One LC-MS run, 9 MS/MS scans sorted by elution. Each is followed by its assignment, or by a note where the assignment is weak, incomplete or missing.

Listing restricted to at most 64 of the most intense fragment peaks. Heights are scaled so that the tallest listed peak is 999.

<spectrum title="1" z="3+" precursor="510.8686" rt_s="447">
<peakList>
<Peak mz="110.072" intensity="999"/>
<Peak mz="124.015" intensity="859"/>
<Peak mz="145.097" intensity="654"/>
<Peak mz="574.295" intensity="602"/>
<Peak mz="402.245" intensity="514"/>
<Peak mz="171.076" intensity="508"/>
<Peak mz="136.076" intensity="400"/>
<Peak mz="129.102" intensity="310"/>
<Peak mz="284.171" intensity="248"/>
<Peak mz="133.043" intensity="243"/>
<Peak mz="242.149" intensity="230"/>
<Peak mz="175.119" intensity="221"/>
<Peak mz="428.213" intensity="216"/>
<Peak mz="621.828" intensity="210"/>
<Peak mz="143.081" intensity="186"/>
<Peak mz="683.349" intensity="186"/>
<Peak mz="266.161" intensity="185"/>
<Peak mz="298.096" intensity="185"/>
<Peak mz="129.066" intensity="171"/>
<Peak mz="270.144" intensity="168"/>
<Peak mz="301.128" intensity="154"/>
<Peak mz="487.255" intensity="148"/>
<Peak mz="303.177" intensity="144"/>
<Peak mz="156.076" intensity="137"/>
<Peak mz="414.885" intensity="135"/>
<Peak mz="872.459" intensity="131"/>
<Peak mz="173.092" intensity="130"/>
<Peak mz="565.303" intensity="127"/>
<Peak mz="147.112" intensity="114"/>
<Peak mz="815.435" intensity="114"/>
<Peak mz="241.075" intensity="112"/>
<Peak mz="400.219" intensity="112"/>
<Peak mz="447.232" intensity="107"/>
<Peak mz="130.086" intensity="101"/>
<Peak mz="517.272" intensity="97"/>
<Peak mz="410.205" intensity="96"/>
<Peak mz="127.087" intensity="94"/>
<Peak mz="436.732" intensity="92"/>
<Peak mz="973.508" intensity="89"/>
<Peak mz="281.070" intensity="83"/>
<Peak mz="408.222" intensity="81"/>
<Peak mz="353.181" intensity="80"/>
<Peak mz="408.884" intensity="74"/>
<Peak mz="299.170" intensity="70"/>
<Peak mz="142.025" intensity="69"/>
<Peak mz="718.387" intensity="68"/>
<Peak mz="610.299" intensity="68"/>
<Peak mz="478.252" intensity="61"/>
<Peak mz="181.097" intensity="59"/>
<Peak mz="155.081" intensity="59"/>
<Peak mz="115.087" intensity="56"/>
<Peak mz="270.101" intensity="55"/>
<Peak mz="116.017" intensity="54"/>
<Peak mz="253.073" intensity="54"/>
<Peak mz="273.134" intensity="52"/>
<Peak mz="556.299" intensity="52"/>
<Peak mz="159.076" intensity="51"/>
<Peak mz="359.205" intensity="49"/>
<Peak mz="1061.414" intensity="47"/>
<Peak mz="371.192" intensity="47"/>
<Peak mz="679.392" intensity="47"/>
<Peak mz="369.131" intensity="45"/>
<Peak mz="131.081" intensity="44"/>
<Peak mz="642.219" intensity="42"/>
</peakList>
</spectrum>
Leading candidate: no reliable match

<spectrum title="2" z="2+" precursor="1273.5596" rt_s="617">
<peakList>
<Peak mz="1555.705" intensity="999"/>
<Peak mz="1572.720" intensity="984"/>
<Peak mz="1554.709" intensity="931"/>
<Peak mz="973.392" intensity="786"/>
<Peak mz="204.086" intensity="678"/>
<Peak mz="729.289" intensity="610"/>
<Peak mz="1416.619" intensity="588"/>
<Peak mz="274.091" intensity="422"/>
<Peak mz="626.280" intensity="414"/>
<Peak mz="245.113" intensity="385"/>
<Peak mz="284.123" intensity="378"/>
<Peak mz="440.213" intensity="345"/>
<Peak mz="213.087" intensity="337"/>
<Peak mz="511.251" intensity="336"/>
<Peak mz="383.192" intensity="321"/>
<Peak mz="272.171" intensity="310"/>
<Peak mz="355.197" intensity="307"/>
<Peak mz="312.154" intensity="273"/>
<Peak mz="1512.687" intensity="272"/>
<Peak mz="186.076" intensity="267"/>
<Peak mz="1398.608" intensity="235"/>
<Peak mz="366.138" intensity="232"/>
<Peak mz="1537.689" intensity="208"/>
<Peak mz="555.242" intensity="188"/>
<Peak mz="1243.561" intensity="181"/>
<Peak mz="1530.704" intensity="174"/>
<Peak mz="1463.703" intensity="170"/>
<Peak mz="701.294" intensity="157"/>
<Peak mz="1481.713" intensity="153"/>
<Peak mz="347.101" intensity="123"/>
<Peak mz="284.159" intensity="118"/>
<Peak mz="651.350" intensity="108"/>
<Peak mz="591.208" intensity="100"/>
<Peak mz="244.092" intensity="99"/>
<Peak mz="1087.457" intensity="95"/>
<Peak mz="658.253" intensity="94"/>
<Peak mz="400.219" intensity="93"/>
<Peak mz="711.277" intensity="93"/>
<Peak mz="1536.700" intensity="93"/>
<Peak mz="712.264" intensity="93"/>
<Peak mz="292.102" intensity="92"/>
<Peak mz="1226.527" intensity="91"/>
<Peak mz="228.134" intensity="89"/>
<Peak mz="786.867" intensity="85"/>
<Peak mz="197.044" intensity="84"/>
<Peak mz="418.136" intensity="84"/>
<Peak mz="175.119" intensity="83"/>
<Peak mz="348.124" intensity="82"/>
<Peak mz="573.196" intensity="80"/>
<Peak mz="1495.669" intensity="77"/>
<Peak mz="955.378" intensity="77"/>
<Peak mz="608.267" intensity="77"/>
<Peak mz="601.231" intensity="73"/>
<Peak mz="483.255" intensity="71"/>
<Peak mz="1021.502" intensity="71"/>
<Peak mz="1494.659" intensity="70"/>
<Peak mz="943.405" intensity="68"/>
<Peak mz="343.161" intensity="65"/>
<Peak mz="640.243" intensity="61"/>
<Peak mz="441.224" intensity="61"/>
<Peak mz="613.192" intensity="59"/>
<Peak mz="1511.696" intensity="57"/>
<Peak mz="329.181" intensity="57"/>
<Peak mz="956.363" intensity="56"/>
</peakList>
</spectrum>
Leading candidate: no peptide assigned

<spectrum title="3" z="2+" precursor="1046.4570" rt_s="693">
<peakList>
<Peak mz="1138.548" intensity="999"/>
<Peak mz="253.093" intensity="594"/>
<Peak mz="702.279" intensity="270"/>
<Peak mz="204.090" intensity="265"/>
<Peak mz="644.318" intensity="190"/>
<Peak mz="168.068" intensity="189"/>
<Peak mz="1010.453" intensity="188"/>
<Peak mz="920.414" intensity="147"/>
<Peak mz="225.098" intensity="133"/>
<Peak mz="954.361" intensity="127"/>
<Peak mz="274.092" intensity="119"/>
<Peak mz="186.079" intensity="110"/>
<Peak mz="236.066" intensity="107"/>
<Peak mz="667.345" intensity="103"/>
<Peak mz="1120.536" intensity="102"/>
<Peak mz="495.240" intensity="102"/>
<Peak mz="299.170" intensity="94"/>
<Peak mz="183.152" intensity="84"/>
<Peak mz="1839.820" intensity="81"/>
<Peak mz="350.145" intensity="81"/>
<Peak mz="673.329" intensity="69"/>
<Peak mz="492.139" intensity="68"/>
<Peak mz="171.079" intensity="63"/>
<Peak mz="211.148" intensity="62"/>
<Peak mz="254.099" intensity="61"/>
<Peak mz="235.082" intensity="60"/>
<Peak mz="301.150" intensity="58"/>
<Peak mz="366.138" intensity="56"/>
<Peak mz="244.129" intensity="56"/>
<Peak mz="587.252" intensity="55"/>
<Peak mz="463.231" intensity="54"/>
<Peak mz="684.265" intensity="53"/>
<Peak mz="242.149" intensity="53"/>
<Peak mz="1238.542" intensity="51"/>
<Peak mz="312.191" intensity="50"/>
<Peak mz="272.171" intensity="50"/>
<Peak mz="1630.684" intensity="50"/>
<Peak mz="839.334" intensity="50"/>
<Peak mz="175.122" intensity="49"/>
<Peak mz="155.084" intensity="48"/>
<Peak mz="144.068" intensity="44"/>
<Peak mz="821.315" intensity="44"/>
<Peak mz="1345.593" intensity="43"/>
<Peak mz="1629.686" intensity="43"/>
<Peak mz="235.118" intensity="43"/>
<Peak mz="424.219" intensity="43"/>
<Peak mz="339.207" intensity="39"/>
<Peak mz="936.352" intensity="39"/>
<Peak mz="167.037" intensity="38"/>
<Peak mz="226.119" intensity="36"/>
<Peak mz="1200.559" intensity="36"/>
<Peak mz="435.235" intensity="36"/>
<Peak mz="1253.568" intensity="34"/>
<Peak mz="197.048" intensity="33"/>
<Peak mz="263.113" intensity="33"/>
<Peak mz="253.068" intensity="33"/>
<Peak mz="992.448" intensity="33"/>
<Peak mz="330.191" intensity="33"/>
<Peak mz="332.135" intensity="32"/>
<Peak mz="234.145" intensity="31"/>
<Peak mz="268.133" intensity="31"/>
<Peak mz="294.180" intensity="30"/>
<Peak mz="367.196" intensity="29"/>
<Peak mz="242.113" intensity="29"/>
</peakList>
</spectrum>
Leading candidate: DHPLTC[+57.0215]DDPRFQDSSSSK [strong]
Formula: C85H130N26O34S
Assignments: 225.098 -> a2 | 234.145 -> y2 | 235.082 -> b2-H2O | 235.118 -> internal HP | 253.093 -> b2 | 294.180 -> internal PLT-H2O | 312.191 -> internal PLT | 332.135 -> b3-H2O | 350.145 -> b3 | 435.235 -> a4 | 463.231 -> b4 | 492.139 -> internal TC[+57.0215]DD | 495.240 -> y5 | 587.252 -> internal PLTC[+57.0215]D | 644.318 -> internal PRFQD | 702.279 -> internal PLTC[+57.0215]DD | 839.334 -> b7 | 920.414 -> y16^2 | 936.352 -> b8-H2O | 954.361 -> b8 | 1120.536 -> y10-H2O | 1138.548 -> y10 | 1253.568 -> y11 | 1629.686 -> y14 | 1630.684 -> y14 isotope | 1839.820 -> y16

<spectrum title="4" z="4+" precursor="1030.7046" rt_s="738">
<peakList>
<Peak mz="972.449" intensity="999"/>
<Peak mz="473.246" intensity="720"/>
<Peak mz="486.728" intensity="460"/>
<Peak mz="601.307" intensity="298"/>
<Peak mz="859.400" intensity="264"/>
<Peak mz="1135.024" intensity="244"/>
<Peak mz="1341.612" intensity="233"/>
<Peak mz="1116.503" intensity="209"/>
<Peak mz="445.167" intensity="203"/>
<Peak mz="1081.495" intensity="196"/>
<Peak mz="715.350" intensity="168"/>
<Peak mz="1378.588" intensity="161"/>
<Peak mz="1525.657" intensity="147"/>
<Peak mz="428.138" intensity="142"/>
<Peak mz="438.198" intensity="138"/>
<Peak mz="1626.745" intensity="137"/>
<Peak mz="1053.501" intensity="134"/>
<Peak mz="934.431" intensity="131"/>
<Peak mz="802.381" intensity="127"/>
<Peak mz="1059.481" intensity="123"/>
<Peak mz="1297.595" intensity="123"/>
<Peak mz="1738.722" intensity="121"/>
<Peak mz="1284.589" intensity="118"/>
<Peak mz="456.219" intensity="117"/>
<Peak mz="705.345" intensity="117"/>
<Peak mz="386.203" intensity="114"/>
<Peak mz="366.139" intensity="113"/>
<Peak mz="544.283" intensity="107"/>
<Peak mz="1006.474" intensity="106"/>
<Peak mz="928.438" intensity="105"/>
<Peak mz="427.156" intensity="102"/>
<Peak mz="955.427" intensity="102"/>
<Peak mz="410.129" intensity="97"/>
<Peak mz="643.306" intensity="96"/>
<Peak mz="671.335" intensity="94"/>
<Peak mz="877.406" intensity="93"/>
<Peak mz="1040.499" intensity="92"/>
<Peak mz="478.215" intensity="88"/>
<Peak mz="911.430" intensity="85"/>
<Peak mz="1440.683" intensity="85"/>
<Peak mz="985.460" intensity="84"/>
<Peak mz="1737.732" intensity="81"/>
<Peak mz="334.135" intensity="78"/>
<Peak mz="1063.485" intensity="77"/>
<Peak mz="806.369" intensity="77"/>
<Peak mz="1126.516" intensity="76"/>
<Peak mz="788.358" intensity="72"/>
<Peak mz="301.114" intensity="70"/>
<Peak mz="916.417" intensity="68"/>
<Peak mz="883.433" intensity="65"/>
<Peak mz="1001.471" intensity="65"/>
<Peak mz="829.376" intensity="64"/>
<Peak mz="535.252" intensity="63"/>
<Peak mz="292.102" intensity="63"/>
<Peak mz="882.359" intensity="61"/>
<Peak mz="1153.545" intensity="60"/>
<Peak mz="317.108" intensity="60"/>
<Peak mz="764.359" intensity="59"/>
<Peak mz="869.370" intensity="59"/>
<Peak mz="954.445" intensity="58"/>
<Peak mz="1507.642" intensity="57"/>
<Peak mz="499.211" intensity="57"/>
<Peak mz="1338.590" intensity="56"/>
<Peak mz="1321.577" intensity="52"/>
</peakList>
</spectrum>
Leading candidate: no peptide assigned

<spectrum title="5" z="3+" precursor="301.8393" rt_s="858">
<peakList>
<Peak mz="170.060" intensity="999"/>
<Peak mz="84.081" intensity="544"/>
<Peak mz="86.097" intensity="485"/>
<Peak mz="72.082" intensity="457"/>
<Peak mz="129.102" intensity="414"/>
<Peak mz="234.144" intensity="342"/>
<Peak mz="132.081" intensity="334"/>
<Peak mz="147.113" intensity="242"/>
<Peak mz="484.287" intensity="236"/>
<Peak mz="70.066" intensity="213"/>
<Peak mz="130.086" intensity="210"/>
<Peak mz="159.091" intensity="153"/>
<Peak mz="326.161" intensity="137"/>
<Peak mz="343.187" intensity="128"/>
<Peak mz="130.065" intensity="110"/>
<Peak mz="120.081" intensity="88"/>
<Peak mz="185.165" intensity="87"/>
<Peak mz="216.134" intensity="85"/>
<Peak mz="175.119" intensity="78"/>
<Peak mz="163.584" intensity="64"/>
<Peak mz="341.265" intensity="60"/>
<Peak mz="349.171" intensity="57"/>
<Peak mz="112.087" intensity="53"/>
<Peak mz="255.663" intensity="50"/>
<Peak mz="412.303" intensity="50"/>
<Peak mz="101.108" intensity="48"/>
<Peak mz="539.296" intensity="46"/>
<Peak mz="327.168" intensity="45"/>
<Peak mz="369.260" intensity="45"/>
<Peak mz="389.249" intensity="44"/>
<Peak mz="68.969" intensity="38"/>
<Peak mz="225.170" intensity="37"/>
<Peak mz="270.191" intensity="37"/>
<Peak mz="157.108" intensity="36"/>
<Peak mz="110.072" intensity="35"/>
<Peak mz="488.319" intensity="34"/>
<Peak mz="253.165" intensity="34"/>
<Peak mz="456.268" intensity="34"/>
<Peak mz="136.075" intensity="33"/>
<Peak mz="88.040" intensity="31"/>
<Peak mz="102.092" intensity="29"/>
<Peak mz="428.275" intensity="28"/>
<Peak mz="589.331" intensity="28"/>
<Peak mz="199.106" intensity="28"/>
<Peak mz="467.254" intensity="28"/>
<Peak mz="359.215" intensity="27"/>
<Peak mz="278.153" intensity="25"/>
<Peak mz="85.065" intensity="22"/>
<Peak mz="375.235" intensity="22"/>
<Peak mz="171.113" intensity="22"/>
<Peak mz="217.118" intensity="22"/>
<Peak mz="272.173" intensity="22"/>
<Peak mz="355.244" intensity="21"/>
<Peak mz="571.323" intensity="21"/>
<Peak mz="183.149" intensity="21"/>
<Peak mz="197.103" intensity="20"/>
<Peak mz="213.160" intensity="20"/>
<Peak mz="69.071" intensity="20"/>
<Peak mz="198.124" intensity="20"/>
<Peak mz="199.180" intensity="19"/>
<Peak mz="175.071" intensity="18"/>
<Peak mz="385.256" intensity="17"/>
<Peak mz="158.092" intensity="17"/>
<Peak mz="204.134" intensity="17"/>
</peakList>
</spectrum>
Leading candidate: WRLVDSK [very strong]
Formula: C41H66N12O11
Assignments: 72.082 -> immonium V | 84.081 -> immonium K-NH3 | 86.097 -> immonium L/I | 88.040 -> immonium D | 101.108 -> immonium K | 112.087 -> immonium R-NH3 | 129.102 -> y1-H2O | 130.086 -> y1-NH3 | 147.113 -> y1 | 159.091 -> immonium W | 163.584 -> b2-NH3^2 | 216.134 -> y2-H2O | 217.118 -> y2-NH3 | 234.144 -> y2 | 326.161 -> b2-NH3 | 343.187 -> b2 | 349.171 -> y3 | 359.215 -> y6^2 | 369.260 -> internal RLV | 428.275 -> a3 | 456.268 -> b3 | 484.287 -> internal RLVD

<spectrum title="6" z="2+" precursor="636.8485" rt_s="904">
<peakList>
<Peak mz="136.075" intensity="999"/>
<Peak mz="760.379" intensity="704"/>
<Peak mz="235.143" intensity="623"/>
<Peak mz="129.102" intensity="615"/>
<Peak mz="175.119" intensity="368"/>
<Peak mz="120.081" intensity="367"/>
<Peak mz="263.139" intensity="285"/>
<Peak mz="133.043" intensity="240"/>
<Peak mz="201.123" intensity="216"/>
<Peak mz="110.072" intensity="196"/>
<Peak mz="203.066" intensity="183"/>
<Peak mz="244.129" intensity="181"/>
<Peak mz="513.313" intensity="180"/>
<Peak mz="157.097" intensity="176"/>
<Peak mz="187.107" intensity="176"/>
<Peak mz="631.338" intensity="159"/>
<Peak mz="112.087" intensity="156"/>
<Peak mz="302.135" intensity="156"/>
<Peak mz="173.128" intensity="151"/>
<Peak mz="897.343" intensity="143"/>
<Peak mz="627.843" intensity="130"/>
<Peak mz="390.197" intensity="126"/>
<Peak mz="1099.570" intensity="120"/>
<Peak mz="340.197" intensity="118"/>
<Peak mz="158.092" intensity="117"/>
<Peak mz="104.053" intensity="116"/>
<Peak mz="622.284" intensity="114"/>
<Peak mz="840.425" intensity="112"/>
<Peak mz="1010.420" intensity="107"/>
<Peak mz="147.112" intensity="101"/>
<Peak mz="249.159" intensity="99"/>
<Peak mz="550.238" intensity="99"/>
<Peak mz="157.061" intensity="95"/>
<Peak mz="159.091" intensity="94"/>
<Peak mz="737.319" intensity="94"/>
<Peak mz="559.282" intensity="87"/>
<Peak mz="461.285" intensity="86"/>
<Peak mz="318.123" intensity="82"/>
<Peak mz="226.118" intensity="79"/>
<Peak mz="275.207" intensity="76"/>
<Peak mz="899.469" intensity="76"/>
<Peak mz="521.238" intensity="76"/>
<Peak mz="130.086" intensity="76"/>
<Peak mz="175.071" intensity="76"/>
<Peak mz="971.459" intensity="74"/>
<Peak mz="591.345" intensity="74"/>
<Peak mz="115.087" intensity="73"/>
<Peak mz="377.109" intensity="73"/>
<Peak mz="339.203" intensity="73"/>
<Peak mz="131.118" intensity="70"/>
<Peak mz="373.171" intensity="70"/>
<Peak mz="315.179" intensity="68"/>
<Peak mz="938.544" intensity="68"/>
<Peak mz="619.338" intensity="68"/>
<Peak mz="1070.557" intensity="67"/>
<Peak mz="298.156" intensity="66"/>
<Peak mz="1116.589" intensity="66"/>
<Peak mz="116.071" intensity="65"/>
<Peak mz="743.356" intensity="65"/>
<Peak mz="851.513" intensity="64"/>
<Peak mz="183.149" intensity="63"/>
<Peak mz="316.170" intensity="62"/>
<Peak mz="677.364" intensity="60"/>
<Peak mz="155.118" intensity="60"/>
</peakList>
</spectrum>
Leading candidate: GVSLRPIGASC[+57.0215]R [very strong]
Formula: C52H93N19O16S
Assignments: 112.087 -> immonium R-NH3 | 129.102 -> a2 | 133.043 -> immonium C(cam) | 157.097 -> b2 | 158.092 -> y1-NH3 | 175.119 -> y1 | 226.118 -> b3-H2O | 244.129 -> b3 | 318.123 -> y2-NH3 | 339.203 -> b4-H2O | 513.313 -> b5 | 550.238 -> y5 | 627.843 -> p-H2O^2 | 743.356 -> y7-NH3 | 760.379 -> y7 | 851.513 -> b9 | 938.544 -> b10 | 1099.570 -> y10-NH3 | 1116.589 -> y10

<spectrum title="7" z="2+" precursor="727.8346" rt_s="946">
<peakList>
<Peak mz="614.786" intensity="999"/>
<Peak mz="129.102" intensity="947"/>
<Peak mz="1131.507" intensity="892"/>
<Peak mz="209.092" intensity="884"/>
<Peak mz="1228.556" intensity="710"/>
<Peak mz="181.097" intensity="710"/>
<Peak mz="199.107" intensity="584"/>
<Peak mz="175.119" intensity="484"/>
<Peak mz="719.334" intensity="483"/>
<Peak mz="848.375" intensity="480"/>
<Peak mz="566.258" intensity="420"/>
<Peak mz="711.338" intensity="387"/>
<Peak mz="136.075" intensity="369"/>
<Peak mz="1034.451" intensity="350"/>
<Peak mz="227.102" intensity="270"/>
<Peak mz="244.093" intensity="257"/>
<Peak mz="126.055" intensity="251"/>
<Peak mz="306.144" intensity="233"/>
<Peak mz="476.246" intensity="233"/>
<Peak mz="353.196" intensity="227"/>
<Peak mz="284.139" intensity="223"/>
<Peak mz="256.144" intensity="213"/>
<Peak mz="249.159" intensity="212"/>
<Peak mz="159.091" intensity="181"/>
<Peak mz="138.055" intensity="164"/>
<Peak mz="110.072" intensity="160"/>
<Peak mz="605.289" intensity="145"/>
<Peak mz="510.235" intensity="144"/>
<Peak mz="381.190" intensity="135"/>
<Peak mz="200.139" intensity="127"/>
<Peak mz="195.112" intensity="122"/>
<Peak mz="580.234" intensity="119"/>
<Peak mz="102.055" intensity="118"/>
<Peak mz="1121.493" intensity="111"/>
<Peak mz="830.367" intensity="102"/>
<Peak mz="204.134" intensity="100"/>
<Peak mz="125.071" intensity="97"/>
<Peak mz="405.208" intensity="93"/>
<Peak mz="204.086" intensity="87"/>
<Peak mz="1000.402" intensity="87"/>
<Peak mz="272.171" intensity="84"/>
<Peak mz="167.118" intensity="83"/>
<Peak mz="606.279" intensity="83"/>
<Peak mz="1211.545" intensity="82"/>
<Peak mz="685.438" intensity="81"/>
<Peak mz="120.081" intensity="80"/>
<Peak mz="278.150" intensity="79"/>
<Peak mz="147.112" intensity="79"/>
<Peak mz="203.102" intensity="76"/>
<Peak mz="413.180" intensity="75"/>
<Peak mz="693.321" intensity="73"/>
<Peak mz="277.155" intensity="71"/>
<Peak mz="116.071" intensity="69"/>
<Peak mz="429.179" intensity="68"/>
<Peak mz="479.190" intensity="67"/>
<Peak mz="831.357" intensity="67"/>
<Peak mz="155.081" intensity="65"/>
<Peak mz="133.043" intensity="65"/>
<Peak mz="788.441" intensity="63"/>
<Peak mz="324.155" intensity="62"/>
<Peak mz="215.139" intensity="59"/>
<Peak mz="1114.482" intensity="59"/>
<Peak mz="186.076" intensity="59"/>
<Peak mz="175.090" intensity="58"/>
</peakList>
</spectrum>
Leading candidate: EPPPWENEATER [very strong]
Formula: C63H91N17O23
Assignments: 102.055 -> a1 | 159.091 -> immonium W | 167.118 -> internal PP-CO | 175.119 -> y1 | 195.112 -> internal PP | 199.107 -> a2 | 209.092 -> b2-H2O | 227.102 -> b2 | 244.093 -> internal EN | 256.144 -> internal PW-CO | 284.139 -> internal PW | 306.144 -> b3-H2O | 324.155 -> b3 | 381.190 -> internal PPW | 405.208 -> y3 | 413.180 -> internal PWE | 476.246 -> y4 | 510.235 -> internal PPWE | 566.258 -> y9^2 | 605.289 -> y5 | 614.786 -> y10^2 | 719.334 -> y6 | 830.367 -> y7-H2O | 831.357 -> y7-NH3 | 848.375 -> y7 | 1034.451 -> y8 | 1114.482 -> y9-NH3 | 1131.507 -> y9 | 1211.545 -> y10-NH3 | 1228.556 -> y10

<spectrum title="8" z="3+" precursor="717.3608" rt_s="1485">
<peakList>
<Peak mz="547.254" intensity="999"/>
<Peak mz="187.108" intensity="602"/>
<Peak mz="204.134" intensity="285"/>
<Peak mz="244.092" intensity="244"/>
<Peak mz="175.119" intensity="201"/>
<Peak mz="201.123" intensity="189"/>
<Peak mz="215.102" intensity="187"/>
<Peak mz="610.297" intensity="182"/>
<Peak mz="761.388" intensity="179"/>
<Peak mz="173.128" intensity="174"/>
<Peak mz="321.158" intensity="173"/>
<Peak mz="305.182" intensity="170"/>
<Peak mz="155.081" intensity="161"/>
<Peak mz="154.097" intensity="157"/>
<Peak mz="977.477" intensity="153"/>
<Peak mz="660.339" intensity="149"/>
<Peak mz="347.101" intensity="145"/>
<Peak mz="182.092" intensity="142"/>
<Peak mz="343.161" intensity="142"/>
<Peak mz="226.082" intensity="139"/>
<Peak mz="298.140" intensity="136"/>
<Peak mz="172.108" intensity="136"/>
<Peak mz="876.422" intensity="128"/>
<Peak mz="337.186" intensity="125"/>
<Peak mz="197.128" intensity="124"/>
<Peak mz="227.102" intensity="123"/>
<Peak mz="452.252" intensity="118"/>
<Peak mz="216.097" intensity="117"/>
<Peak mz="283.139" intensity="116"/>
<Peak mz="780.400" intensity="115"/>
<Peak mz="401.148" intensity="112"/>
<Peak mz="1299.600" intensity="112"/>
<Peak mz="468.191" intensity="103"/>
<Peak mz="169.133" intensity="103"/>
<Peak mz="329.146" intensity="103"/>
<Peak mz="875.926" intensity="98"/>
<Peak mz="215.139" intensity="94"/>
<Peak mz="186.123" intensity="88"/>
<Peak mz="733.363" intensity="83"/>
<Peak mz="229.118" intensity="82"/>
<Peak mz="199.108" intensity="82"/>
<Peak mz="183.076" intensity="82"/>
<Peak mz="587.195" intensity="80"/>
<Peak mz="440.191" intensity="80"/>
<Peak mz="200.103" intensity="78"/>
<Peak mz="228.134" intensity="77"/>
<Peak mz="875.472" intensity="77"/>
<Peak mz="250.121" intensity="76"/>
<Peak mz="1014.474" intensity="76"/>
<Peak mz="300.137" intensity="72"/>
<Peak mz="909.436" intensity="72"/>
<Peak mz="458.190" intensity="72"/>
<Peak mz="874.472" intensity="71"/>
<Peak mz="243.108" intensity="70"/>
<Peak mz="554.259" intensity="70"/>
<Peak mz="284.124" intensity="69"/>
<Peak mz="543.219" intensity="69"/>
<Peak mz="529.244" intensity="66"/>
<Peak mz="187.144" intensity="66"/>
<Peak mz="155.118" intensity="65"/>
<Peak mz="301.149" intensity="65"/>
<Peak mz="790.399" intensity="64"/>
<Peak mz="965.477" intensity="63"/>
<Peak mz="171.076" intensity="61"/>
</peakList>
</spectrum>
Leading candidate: QATVGDINTERPGMLDFTGK [strong]
Formula: C91H148N26O32S
Assignments: 172.108 -> a2 | 182.092 -> b2-H2O | 183.076 -> b2-NH3 | 186.123 -> y2-H2O | 187.108 -> y2-NH3 | 200.103 -> b2 | 204.134 -> y2 | 283.139 -> b3-H2O | 284.124 -> b3-NH3 | 301.149 -> b3 | 305.182 -> y3 | 343.161 -> internal DIN | 452.252 -> y4 | 554.259 -> b6-H2O | 733.363 -> y13^2 | 875.926 -> y16^2 | 876.422 -> y16^2 isotope | 965.477 -> y9

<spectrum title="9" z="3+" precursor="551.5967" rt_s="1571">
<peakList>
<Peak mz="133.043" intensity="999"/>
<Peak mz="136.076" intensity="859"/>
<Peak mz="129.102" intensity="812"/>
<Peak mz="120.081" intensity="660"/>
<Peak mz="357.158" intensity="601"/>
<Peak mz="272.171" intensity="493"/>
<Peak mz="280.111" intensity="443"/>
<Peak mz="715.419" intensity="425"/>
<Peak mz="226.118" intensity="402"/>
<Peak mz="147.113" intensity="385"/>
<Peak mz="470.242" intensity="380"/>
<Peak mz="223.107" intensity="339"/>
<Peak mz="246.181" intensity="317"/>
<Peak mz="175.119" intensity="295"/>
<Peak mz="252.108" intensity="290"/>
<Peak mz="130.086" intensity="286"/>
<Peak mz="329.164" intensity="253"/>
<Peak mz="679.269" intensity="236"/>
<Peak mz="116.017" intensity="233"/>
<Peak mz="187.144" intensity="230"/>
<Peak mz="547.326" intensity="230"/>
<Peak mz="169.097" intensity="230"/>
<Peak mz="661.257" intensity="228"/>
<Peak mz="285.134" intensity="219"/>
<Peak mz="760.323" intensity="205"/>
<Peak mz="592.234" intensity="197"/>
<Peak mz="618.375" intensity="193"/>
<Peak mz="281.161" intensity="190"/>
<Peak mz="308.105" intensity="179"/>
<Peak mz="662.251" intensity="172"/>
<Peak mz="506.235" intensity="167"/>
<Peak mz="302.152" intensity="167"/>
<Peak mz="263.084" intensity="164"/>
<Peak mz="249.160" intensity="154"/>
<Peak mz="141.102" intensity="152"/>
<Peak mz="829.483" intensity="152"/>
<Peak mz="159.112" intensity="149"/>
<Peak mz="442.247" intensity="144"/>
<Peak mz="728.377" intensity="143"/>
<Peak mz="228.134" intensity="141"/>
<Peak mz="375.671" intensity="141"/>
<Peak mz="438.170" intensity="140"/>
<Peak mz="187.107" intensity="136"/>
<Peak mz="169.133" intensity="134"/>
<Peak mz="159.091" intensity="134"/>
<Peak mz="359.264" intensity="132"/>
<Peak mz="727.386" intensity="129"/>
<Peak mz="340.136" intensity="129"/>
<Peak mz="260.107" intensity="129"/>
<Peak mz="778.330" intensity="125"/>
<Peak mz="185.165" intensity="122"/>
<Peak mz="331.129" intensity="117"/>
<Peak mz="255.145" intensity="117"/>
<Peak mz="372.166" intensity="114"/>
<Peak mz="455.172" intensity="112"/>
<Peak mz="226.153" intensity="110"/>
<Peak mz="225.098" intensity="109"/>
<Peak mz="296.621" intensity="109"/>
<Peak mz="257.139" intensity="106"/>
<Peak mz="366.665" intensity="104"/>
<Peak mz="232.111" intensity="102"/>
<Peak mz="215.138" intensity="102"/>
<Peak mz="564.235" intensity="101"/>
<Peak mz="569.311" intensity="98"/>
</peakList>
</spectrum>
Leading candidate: C[+57.0215]FFHSVC[+57.0215]PAGMIVK [very strong]
Formula: C74H113N19O18S3
Assignments: 120.081 -> immonium F | 129.102 -> y1-H2O | 130.086 -> y1-NH3 | 133.043 -> a1 | 147.113 -> y1 | 226.118 -> internal PAG | 246.181 -> y2 | 260.107 -> internal AGM | 280.111 -> a2 | 296.621 -> b4^2 | 302.152 -> internal GMI | 308.105 -> b2 | 331.129 -> b5-H2O^2 | 340.136 -> b5^2 | 357.158 -> internal VC[+57.0215]P | 359.264 -> y3 | 372.166 -> internal FHS | 455.172 -> b3 | 470.242 -> internal PAGMI | 547.326 -> y5 | 564.235 -> a4 | 569.311 -> internal PAGMIV | 592.234 -> b4 | 661.257 -> b5-H2O | 679.269 -> b5 | 715.419 -> y7 | 760.323 -> b6-H2O | 778.330 -> b6

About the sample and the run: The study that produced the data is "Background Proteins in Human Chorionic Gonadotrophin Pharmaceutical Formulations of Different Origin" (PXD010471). The origin of the sample is Homo sapiens. Digestion: trypsin. Instrument and fragmentation method: Q Exactive, HCD.